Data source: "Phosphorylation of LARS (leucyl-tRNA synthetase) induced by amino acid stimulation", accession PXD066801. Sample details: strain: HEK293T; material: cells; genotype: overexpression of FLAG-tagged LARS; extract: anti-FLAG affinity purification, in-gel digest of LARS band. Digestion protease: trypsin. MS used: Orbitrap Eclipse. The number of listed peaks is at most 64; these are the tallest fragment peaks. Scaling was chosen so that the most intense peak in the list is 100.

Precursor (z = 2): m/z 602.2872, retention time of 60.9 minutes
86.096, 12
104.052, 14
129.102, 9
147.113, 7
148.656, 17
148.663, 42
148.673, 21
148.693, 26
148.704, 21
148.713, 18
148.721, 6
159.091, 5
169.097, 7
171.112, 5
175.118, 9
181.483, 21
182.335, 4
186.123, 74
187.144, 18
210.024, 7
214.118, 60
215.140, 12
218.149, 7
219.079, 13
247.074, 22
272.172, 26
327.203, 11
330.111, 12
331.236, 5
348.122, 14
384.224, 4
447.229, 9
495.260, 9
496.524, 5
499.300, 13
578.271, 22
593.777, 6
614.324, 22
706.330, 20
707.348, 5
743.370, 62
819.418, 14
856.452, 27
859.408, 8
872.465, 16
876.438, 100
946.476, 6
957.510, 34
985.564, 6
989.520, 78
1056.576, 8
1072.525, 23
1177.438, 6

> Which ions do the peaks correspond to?
imm(L/I) = 86.096, imm(M) = 104.052, y1 = 175.118, a2 = 219.079, b2 = 247.074, y2 = 272.172, b3-18 = 330.111, b3 = 348.122, y4 = 499.300, parent-17^2 = 593.777, y5 = 614.324, y6 = 743.370, y7 = 856.452, y8 = 957.510, y9 = 1072.525

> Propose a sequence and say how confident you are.
- MDTLEDNIPR [0.99]

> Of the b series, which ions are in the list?
b2 and b3.